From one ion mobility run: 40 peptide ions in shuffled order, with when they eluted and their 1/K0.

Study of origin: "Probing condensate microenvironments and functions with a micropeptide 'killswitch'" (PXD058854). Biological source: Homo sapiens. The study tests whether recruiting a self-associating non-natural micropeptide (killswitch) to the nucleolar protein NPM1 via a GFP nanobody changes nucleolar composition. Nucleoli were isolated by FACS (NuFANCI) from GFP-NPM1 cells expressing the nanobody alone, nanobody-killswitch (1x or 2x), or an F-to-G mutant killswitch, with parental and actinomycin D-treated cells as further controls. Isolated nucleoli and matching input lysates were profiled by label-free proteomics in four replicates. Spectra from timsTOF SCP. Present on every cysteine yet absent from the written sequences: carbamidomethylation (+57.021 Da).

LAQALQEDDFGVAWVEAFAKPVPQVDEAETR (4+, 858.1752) RT 59.6 min; 1/K0 = 1.016
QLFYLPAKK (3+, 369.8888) RT 31.3 min; 1/K0 = 0.695
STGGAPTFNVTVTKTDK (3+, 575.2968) RT 26.0 min; 1/K0 = 0.819
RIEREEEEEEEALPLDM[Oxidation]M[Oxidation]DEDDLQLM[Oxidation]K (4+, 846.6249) RT 49.2 min; 1/K0 = 0.860
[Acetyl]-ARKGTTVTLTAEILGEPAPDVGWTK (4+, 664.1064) RT 31.4 min; 1/K0 = 0.924
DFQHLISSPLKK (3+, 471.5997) RT 34.1 min; 1/K0 = 0.768
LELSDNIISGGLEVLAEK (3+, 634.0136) RT 58.2 min; 1/K0 = 0.903
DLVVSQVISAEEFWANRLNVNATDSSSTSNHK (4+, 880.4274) RT 59.8 min; 1/K0 = 1.066
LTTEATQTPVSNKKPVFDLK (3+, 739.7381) RT 29.3 min; 1/K0 = 0.954
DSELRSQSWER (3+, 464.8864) RT 18.1 min; 1/K0 = 0.727
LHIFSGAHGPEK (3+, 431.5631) RT 19.1 min; 1/K0 = 0.753
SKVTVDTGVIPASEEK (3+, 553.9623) RT 24.5 min; 1/K0 = 0.779
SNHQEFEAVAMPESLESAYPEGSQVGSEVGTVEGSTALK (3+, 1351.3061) RT 45.8 min; 1/K0 = 1.216
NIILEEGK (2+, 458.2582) RT 23.4 min; 1/K0 = 0.789
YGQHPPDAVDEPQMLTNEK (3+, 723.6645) RT 27.8 min; 1/K0 = 0.858
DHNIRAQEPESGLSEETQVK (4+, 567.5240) RT 20.4 min; 1/K0 = 0.856
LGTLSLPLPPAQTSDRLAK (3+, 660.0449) RT 43.0 min; 1/K0 = 0.856
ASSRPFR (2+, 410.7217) RT 11.8 min; 1/K0 = 0.749
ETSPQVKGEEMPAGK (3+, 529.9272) RT 15.0 min; 1/K0 = 0.792
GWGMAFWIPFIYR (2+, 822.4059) RT 63.7 min; 1/K0 = 1.059
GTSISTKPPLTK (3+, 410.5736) RT 18.3 min; 1/K0 = 0.753
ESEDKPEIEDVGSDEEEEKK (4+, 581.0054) RT 17.4 min; 1/K0 = 0.864
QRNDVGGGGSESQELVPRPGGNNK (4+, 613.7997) RT 18.3 min; 1/K0 = 0.874
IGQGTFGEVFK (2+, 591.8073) RT 36.4 min; 1/K0 = 0.879
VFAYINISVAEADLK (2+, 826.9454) RT 50.4 min; 1/K0 = 1.073
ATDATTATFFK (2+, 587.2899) RT 30.1 min; 1/K0 = 0.886
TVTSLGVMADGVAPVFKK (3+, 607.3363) RT 42.7 min; 1/K0 = 0.898
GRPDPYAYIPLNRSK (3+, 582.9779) RT 31.3 min; 1/K0 = 0.885
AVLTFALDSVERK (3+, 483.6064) RT 41.0 min; 1/K0 = 0.786
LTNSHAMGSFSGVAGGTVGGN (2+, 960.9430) RT 30.2 min; 1/K0 = 1.133
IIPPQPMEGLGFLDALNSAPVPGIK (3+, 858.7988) RT 62.4 min; 1/K0 = 1.109
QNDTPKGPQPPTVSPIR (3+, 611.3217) RT 25.2 min; 1/K0 = 0.855
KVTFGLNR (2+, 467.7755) RT 20.9 min; 1/K0 = 0.824
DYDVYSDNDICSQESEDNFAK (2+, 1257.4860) RT 32.5 min; 1/K0 = 1.247
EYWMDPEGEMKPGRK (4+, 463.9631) RT 28.8 min; 1/K0 = 0.746
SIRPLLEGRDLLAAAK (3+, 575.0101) RT 38.3 min; 1/K0 = 0.900
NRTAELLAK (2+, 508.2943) RT 15.7 min; 1/K0 = 0.857
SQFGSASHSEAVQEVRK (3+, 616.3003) RT 14.7 min; 1/K0 = 0.883
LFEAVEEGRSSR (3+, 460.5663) RT 21.5 min; 1/K0 = 0.791
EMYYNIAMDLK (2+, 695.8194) RT 42.7 min; 1/K0 = 0.995